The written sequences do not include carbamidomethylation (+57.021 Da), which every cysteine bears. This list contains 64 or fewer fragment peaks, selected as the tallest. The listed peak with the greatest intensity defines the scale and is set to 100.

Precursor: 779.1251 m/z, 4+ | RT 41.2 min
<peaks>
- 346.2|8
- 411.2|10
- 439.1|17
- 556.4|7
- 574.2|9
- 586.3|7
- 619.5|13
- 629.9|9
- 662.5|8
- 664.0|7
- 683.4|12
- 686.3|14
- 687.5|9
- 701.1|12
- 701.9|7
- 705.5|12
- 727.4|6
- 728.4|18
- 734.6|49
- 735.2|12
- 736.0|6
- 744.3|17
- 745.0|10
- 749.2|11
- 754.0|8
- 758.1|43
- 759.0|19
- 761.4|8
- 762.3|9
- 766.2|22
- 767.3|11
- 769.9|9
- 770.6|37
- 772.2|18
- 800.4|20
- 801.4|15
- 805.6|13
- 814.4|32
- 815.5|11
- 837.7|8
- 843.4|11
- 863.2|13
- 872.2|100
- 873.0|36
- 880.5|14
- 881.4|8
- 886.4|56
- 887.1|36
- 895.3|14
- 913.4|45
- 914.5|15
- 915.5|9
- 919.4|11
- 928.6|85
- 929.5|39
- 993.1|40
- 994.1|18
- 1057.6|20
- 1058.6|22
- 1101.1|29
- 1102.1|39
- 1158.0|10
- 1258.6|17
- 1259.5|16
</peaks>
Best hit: ELDVEDVISEEIDLNTEAAVNISEHSSR (99%)
Molecular formula: C129H209N35O54
Explained intensity: 49%
Protein: Uncharacterized protein (B2M23_19325, A0AAC9W4P6)
Observed mass: 3112.471 Da
Residues the ladder does not order: E1-V4, D6-V7, N15-R28
Fragment ions:
b5	586.3
y17^3	619.5
y18^3	662.5
b6-H2O	683.4
y19^3	705.5
y20^3	734.6
y14^2	758.1
b7 or b14^2	800.4
y15^2	814.4
y16^2	872.2
y24^3	886.4
b8	913.4
b8 13C	914.5
y17^2	928.6
y18^2	993.1
y19^2	1057.6
y20^2	1101.1
y21^2	1158.0
b11	1258.6
b11 13C	1259.5

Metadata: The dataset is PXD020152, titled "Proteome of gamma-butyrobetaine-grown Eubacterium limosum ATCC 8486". The sample comes from Eubacterium limosum. Experimental condition: strain: ATCC 8486; genome: CP019962.1; material: cells; treatment: gamma-butyrobetaine as growth substrate; dose: 50 mM; medium: defined anaerobic low salt medium. Peptides were generated by digestion with trypsin. Data acquired on Orbitrap Fusion. The fragment scans are low resolution (about ±0.5 m/z).